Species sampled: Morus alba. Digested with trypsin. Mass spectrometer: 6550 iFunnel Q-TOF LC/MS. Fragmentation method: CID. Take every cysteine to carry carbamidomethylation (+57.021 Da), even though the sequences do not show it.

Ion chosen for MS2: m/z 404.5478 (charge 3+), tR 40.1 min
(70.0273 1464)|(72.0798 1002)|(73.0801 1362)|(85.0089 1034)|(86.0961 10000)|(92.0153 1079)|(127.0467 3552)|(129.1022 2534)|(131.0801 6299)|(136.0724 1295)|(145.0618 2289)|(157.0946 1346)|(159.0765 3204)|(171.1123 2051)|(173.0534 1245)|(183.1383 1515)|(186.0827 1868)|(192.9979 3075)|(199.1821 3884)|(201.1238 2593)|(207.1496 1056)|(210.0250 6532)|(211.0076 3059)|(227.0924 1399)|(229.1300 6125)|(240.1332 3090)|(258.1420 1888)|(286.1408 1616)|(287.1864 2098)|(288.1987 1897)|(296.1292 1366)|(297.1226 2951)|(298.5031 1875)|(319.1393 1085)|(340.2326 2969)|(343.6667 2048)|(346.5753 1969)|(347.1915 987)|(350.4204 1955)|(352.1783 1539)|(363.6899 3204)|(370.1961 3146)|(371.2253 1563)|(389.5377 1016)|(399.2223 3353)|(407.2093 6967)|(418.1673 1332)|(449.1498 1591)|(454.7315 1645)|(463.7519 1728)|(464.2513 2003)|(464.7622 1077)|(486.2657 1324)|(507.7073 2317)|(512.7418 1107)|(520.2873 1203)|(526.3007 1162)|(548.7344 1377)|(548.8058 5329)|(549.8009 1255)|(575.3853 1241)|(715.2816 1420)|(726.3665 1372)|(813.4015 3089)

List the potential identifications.
N[Deamidated]GLISAEELHK
Match confidence: 98%

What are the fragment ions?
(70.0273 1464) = none|(72.0798 1002) = none|(73.0801 1362) = none|(85.0089 1034) = none|(86.0961 10000) = immonium L/I|(92.0153 1079) = none|(127.0467 3552) = none|(129.1022 2534) = y(1)-H2O|(131.0801 6299) = none|(136.0724 1295) = none|(145.0618 2289) = a(2)|(157.0946 1346) = none|(159.0765 3204) = none|(171.1123 2051) = none|(173.0534 1245) = b(2)|(183.1383 1515) = none|(186.0827 1868) = none|(192.9979 3075) = none|(199.1821 3884) = none|(201.1238 2593) = none|(207.1496 1056) = none|(210.0250 6532) = none|(211.0076 3059) = none|(227.0924 1399) = none|(229.1300 6125) = none|(240.1332 3090) = none|(258.1420 1888) = a(3)|(286.1408 1616) = b(3)|(287.1864 2098) = none|(288.1987 1897) = none|(296.1292 1366) = none|(297.1226 2951) = none|(298.5031 1875) = none|(319.1393 1085) = none|(340.2326 2969) = none|(343.6667 2048) = none|(346.5753 1969) = none|(347.1915 987) = none|(350.4204 1955) = none|(352.1783 1539) = none|(363.6899 3204) = y(6)(2+)|(370.1961 3146) = none|(371.2253 1563) = a(4)|(389.5377 1016) = none|(399.2223 3353) = b(4)|(407.2093 6967) = y(7)(2+)|(418.1673 1332) = none|(449.1498 1591) = none|(454.7315 1645) = none|(463.7519 1728) = y(8)(2+)|(464.2513 2003) = y(8)(2+) 13C|(464.7622 1077) = none|(486.2657 1324) = none|(507.7073 2317) = none|(512.7418 1107) = none|(520.2873 1203) = y(9)(2+)|(526.3007 1162) = y(4)|(548.7344 1377) = none|(548.8058 5329) = y(10)(2+)|(549.8009 1255) = none|(575.3853 1241) = none|(715.2816 1420) = none|(726.3665 1372) = y(6)|(813.4015 3089) = y(7)

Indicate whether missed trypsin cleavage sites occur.
Zero missed sites.

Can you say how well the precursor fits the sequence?
The error is +1.8 ppm, given a calculated m/z of 404.5471.

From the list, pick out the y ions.
y4, y6, y7, y8, y9 and y10.

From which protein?
Putative calcium-binding protein CML27 (L484_017382, W9R519, Morus notabilis), residues 109 to 119.